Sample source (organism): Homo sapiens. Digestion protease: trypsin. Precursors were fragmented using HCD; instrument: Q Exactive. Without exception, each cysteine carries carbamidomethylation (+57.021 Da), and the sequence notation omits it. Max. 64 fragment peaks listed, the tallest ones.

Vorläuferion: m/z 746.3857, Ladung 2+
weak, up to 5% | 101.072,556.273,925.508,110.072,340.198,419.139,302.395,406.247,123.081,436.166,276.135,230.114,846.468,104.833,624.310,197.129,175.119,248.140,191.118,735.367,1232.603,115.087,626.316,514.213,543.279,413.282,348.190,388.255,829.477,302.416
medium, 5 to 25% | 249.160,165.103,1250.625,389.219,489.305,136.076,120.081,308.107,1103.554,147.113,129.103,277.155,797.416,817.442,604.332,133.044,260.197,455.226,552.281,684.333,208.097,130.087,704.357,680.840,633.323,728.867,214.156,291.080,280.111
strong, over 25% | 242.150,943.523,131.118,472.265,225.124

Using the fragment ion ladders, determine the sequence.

The neutral mass of the precursor (m/z 746.3857, 2+) is 1490.757 Da.

From a start of water plus a proton (19.018), the y ions read from the C-terminal end:
y1 147.113: +128.095 = K
y2 260.197: +113.084 = L/I
y3 388.255: +128.058 = Q
y4 489.305: +101.050 = T
y5 604.332: +115.027 = D
y 846.468: +242.136 = a gap, perhaps E + L/I, or K + N
y 943.523: +97.055 = P
y 1103.554: +160.031 = C(+57.02)
y 1250.625: +147.071 = F
The whole peptide (MH+) lies 241.14 above the last y ion, matching a gap, perhaps L/I + Q

Beginning at a proton (1.007), read the b ions from the N-terminus:
b2 242.150: +241.143 = a gap, perhaps L/I + Q
b3 389.219: +147.069 = F

Together the steps give [gap 241.143]FCP[gap 242.136]DTQLK, with each open stretch written as its mass. Each L may be isoleucine.

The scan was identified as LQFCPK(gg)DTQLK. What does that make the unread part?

LQ weighs 241.143, for the gap of 241.143.
K(gg) weighs 242.138, for the gap of 242.136.
Its calculated mass is 1490.755 Da, and the precursor gives 1490.757.

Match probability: 99%
What each peak is:
- 101.07: imm. Q
- 120.08: imm. F
- 129.10: y1-H2O+
- 130.09: y1-NH3+
- 133.04: imm. C(cam)
- 147.11: y1+
- 214.16: a2+
- 225.12: b2-NH3+
- 230.11: int TQ
- 242.15: b2+
- 248.14: int QF-CO
- 260.20: y2+
- 276.14: int QF
- 280.11: int FC-CO
- 308.11: int FC
- 340.20: int PK(gg)
- 388.26: y3+
- 389.22: b3+
- 436.17: int QFC
- 455.23: int PK(gg)D
- 472.27: y7++
- 489.31: y4+
- 543.28: y8-H2O++
- 552.28: y8++
- 556.27: int PK(gg)DT
- 604.33: y5+
- 680.84: y10-H2O++
- 684.33: int PK(gg)DTQ
- 797.42: int PK(gg)DTQL
- 846.47: y6+
- 925.51: y7-H2O+
- 943.52: y7+
- 1103.55: y8+
- 1232.60: y9-H2O+
- 1250.63: y9+